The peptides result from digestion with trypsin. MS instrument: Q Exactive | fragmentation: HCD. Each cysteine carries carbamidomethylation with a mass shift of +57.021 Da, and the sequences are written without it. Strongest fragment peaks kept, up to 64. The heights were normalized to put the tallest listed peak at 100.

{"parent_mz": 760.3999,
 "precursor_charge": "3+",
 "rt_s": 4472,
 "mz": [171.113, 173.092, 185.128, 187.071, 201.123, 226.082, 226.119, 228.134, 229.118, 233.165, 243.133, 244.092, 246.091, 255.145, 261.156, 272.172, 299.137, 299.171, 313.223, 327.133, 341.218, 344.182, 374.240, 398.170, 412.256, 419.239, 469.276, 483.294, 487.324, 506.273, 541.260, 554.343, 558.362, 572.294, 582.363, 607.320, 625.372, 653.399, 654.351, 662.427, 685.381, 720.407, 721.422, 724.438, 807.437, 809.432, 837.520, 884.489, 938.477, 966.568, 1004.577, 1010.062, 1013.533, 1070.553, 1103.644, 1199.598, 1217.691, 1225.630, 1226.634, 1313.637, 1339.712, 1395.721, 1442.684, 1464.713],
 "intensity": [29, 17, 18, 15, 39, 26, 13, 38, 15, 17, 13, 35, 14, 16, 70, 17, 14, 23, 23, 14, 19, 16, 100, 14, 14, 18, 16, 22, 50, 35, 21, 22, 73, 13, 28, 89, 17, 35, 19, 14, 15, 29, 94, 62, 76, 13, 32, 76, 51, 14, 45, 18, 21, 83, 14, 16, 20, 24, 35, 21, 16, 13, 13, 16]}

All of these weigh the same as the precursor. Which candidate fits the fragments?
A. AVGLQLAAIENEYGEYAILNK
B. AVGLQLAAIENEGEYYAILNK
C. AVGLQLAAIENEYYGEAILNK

Pick B, AVGLQLAAIENEGEYYAILNK.

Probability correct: 0.99
Marked peaks: 171.113 is b2+, 185.128 is LA internal, 187.071 is EG internal, 226.082 is EN-H2O internal, 228.134 is b3+, 243.133 is IE internal, 244.092 is EN internal, 261.156 is y2+, 299.137 is YY-CO internal, 299.171 is GLQ internal, 313.223 is a4+, 327.133 is YY internal, 341.218 is b4+, 374.240 is y3+, 398.170 is YYA internal, 412.256 is GLQL internal, 469.276 is b5+, 487.324 is y4+, 558.362 is y5+, 582.363 is b6+, 653.399 is b7+, 721.422 is y6+, 724.438 is b8+, 837.520 is b9+, 884.489 is y7+, 966.568 is b10+, 1013.533 is y8+, 1070.553 is y9+, 1199.598 is y10+, 1313.637 is y11+, 1395.721 is b14+, 1442.684 is y12+